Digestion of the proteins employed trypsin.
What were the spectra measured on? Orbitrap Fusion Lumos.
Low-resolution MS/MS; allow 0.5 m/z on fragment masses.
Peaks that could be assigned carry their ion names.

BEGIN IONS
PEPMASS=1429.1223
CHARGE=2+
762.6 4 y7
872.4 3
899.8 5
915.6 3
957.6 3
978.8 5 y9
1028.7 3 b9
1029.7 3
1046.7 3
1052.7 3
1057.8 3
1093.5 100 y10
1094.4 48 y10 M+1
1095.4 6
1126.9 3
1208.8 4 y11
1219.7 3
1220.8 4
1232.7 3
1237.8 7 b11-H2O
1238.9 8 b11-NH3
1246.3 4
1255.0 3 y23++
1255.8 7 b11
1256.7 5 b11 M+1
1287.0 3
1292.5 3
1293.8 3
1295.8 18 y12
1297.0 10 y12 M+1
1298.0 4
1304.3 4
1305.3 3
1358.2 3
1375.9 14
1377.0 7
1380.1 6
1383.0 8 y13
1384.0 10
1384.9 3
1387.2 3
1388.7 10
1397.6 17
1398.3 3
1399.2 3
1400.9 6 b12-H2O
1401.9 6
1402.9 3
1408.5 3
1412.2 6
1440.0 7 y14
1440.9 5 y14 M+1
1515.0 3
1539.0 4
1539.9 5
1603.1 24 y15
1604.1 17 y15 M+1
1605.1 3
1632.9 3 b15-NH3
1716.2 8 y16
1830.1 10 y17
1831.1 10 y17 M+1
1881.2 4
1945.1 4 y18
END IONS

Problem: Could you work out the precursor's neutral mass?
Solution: 2856.230 Da, i.e. (m/z − 1.00728) × 2.

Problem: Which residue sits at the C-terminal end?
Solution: Lysine, i.e. K.

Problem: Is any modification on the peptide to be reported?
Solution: Yes (oxidation on M20).

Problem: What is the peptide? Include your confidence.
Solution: YSVGIDDYDNLYGSSDDTDM[Oxidation]VAQVAK, secure, 99%

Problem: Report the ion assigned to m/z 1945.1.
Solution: The ion y18 gives the peak at m/z 1945.1; it corresponds to the last 18 residues (DNLYGSSDDTDMVAQVAK), charge 1+.